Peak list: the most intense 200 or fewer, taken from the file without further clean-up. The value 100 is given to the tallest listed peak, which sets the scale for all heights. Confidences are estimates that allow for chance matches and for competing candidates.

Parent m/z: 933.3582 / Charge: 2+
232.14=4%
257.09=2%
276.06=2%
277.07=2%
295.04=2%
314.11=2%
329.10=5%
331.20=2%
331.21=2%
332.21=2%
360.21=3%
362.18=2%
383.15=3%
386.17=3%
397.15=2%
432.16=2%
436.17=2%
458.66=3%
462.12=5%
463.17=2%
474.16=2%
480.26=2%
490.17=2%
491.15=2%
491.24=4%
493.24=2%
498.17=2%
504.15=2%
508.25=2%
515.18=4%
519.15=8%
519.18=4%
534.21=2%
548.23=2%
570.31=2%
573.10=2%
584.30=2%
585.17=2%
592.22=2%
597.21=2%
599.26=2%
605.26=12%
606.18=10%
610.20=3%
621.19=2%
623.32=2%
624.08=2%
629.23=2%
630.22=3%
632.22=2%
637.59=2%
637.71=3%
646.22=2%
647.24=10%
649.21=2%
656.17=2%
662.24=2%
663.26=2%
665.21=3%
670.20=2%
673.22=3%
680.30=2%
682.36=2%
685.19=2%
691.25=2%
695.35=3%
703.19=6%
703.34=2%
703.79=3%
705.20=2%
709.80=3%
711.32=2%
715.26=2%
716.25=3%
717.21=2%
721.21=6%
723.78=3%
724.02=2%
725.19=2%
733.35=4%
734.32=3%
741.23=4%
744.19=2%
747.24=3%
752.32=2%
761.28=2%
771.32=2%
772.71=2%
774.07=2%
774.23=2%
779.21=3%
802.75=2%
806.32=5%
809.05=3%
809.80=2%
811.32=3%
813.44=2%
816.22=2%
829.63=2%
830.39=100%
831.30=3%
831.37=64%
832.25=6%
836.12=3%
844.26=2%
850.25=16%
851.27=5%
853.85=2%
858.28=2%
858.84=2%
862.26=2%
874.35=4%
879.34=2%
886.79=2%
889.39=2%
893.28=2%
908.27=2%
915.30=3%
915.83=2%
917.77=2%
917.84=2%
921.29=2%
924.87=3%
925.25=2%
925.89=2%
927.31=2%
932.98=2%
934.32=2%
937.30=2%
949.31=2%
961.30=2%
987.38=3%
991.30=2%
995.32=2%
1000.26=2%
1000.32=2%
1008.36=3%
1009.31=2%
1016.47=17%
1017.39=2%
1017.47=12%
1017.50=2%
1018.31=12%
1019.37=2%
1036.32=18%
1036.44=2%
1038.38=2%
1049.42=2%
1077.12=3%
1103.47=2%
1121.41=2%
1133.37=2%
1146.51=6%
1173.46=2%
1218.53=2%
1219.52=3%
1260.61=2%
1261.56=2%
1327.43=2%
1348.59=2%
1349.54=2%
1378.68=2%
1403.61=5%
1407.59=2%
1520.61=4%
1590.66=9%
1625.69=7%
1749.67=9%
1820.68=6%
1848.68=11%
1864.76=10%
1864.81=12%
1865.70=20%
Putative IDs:
* DC(cam)ADGSDEWPQNC(cam)VGR (prob. 99%)
Formula: C73H108N24O30S2
Mass error: -4.6 ppm
Cleavages seen: 11 of 15
From protein: Low-density lipoprotein receptor-like (ldlrb, A0A8D0DDB6)
Neutral mass: 1864.702 Da
Peaks accounted for: 232.14 (y2) | 331.20 (y3) | 491.24 (y4) | 830.39 (y7) | 1016.47 (y8) | 1590.66 (y14) | 276.06 (b2) | 462.12 (b4) | 519.15 (b5) | 606.18 (b6) | 721.21 (b7) | 850.25 (b8) | 1036.32 (b9) | 1133.37 (b10) | 329.10 (b3-H2O) | 703.19 (b7-H2O) | 1018.31 (b9-H2O) | 491.15 (a5) | 1865.70 (precursor) | 599.26 (internal-PQNC(cam)V) | 1017.47 (y8 M+1)

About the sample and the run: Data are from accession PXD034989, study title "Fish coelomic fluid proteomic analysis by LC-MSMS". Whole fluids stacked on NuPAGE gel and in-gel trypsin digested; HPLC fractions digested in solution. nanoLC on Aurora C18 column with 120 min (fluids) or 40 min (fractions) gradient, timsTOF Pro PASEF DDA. Digestion of the proteins employed trypsin. Measurements were performed with timsTOF Pro as the instrument.